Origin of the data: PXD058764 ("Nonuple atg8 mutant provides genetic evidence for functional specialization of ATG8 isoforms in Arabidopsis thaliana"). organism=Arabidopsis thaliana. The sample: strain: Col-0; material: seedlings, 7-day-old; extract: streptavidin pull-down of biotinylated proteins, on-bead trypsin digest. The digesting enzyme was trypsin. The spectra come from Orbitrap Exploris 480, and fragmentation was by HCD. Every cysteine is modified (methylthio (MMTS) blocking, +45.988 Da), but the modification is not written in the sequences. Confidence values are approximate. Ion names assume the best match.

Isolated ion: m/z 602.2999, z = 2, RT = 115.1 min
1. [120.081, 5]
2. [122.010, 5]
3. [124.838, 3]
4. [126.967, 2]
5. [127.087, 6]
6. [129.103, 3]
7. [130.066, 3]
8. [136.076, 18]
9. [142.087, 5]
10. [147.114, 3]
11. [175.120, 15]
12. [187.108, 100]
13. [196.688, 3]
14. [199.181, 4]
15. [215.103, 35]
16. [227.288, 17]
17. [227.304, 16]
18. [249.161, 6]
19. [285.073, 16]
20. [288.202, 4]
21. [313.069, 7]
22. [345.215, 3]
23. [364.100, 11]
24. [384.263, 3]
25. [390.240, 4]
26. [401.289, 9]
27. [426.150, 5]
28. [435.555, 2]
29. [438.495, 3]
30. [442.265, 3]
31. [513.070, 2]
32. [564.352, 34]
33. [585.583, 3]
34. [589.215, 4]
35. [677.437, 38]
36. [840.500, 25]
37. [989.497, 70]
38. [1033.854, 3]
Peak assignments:
imm(Y): 136.076
y1: 175.120
a2: 187.108
b2: 215.103
CY-CO internal: 285.073
y2: 288.202
CY internal: 313.069
b3: 364.100
y3-NH3: 384.263
LYL internal: 390.240
y3: 401.289
CYL internal: 426.150
y4: 564.352
CYLY internal: 589.215
y5: 677.437
y6: 840.500
y7: 989.497
Call: DVCYLYLLR (0.99)
Precursor error: +2.0 ppm
Measured neutral mass: 1202.585 Da
Order not fixed by the main ion series: D1-V2